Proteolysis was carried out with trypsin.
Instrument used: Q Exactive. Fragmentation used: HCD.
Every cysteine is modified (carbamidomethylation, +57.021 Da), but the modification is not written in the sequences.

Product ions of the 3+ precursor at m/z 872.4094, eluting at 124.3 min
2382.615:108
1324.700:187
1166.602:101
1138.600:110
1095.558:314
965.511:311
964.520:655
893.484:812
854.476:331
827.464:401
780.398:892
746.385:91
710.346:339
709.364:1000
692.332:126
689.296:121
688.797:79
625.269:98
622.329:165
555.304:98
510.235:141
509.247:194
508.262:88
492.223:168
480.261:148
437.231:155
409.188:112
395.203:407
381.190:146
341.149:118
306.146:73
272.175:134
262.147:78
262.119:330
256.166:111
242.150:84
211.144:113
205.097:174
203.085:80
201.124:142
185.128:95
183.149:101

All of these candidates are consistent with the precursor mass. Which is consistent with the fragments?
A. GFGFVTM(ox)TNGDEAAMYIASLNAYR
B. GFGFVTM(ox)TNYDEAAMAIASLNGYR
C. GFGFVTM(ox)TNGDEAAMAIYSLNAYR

The answer is B. b and y ions matched: 4 for A, 12 for B and 4 for C.

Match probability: 90%
Ion assignments: 185.13 internal-AI, 201.12 internal-VT, 203.09 internal-AM, 205.10 b2, 256.17 internal-AIA, 262.12 b3, 381.19 a4, 395.20 y3, 409.19 b4, 492.22 y4-NH3, 509.25 y4, 622.33 y5, 692.33 y6-NH3, 709.36 y6, 780.40 y7, 893.48 y8, 964.52 y9, 1095.56 y10, 1166.60 y11